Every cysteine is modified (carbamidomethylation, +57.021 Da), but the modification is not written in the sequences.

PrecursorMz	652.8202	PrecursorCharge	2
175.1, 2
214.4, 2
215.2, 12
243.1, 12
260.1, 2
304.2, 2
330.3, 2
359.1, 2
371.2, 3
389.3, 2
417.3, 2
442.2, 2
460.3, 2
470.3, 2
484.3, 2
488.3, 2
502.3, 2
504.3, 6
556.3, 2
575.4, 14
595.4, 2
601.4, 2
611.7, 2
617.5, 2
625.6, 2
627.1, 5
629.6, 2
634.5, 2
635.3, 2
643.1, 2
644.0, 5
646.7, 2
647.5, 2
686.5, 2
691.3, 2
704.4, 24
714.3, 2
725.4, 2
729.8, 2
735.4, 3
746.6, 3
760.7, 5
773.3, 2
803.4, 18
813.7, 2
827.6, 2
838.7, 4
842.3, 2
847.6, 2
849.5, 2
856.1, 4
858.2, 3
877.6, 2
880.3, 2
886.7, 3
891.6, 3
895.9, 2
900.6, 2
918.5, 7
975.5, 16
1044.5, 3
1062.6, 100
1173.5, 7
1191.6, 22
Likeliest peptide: IESGDVEASIER
ID confidence: high
Lower-ranked matches: nothing close
Mods: none | Precursor mass error: +0.2 ppm | Share of listed intensity explained: 72% | Cleavages seen: 11 of 11 | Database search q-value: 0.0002 | Measured neutral mass: 1303.626 Da
What each peak is: y1 = 175.1, a2 = 215.2, b2 = 243.1, y2 = 304.2, b3 = 330.3, y3 = 417.3, y9 2+ = 488.3, y4 = 504.3, y5 = 575.4, precursor-H2O 2+ = 644.0, y6-H2O = 686.5, y6 = 704.4, y7 = 803.4, y8 = 918.5, y9 = 975.5, y10-H2O = 1044.5, y10 = 1062.6, y11-H2O = 1173.5, y11 = 1191.6

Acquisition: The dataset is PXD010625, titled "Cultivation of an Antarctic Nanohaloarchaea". Sample conditions: run type: fraction series; organism: Candidatus Nanohaloarchaeum antarcticus with Halorubrum lacusprofundi (enrichment co-culture); material: cells (whole cell protein extract); extract: SDS-PAGE gel slice, in-gel trypsin digest; fraction: gel slice 95-175 kDa. Cleaved with trypsin. Analysis was carried out on Orbitrap Fusion Lumos. The fragment scans are low resolution (about ±0.5 m/z).